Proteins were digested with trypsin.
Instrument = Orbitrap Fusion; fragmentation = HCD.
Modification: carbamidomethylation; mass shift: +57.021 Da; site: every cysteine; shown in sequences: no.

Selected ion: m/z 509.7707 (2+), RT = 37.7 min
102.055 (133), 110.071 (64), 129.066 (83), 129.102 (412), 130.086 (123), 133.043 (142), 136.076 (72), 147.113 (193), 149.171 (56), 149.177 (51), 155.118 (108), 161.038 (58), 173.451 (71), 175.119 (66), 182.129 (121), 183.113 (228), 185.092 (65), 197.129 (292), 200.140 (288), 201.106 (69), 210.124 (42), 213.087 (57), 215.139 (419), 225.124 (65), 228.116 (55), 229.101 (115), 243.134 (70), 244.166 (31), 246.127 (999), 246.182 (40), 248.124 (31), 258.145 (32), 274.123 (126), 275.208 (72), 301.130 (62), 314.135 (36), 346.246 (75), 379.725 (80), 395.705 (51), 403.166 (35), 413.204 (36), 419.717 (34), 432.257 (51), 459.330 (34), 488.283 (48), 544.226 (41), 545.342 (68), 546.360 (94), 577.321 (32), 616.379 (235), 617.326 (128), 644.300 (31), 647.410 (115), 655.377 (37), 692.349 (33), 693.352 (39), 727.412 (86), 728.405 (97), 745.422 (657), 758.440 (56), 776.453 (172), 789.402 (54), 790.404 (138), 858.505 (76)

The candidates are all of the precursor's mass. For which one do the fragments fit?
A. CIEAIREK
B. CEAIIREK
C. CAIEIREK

Option A. Matching b and y ions: 8 for A, 4 for B and 4 for C.

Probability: 99%
Labelled peaks: 102.055 is imm E; 129.102 is y1-H2O; 130.086 is y1-NH3; 133.043 is a1; 147.113 is y1; 246.127 is a2; 258.145 is y2-H2O; 274.123 is b2; 403.166 is b3; 432.257 is y3; 545.342 is y4; 616.379 is y5; 727.412 is y6-H2O; 745.422 is y6; 858.505 is y7